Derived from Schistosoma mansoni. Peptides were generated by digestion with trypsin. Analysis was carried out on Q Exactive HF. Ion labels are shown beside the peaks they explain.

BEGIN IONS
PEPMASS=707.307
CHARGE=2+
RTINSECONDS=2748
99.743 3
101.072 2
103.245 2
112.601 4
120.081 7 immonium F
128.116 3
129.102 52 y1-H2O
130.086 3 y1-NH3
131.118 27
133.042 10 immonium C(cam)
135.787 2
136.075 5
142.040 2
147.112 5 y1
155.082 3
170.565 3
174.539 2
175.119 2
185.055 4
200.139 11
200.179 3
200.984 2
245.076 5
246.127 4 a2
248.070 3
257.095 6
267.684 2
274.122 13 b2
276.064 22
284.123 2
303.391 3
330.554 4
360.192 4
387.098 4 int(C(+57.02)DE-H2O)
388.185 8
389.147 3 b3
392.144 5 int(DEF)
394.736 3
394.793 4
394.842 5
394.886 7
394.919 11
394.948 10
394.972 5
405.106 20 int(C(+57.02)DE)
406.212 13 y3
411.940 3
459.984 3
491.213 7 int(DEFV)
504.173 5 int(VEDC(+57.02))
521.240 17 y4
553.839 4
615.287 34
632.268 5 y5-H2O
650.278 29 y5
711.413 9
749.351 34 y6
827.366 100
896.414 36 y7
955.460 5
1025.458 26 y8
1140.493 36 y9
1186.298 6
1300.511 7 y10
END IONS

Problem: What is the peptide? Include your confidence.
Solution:
1. IC(+57.02)DEFVEDC(+57.02)VK, probability 99%

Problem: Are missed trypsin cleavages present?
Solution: None present.